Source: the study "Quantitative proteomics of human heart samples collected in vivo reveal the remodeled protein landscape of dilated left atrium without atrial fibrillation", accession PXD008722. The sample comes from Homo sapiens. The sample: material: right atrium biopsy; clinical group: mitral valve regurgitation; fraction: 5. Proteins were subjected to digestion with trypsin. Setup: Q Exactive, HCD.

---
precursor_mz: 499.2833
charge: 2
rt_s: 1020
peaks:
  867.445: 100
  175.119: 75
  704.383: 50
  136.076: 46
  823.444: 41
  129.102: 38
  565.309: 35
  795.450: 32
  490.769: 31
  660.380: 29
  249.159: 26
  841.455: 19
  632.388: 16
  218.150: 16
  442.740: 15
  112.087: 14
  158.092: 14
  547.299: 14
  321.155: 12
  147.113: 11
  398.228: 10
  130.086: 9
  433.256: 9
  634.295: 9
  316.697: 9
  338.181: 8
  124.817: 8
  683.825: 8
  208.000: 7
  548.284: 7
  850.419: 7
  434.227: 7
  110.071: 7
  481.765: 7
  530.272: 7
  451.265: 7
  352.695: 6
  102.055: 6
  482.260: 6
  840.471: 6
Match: IYRNLYR
Assignment confidence: 0.99
Elemental formula: C46H72N14O11; Theoretical neutral mass: 996.5505 Da; Mass error: +1.6 ppm; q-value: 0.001; Organism: Homo sapiens; Order taken from the database: Y2-R3
What each peak is: R-NH3 immonium 112.087, Y immonium 136.076, y1-NH3+ 158.092, y1+ 175.119, a2+ 249.159, y2-NH3+ 321.155, y2+ 338.181, y5-NH3++ 352.695, b3+ 433.256, y6-NH3++ 434.227, y6++ 442.740, y3+ 451.265, prec-NH3++ 490.769, b4-NH3+ 530.272, b4+ 547.299, y4-NH3+ 548.284, y4+ 565.309, a5+ 632.388, b5+ 660.380, y5-NH3+ 704.383, a6+ 795.450, b6+ 823.444, y6-NH3+ 867.445